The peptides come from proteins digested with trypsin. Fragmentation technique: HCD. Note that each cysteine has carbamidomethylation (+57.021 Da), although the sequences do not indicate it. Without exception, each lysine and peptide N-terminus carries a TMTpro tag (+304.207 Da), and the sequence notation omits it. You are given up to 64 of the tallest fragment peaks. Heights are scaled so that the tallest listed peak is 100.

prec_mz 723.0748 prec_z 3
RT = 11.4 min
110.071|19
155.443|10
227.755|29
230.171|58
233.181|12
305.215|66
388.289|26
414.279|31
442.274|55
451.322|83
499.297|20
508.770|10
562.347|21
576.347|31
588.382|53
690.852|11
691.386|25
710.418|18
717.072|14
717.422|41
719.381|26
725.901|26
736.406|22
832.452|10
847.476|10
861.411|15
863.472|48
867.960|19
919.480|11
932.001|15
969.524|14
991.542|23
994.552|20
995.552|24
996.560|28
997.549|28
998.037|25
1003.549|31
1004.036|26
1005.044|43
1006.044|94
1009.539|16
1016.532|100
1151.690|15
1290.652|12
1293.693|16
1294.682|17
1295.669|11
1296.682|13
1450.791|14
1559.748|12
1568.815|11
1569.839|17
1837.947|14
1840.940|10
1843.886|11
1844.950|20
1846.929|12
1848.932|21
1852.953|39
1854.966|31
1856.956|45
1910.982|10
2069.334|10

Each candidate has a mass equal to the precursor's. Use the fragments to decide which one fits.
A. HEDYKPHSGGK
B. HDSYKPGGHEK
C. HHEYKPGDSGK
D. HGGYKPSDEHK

The answer is D.

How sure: 99%
Assignments: imm. H = 110.071; cleaved tag = 305.215; a1 = 414.279; b1 = 442.274; y1 = 451.322; b2 = 499.297; y6(2+) = 508.770; b5(2+) = 576.347; y2 = 588.382; a4 = 691.386; internal-GGYK = 710.418; p-H2O(3+) = 717.072; y3 = 717.422; b4 = 719.381; b8(2+) = 725.901; y4 = 832.452; y10(2+) = 863.472; y5 = 919.480; y6 = 1016.532; b5 = 1151.690; b8 = 1450.791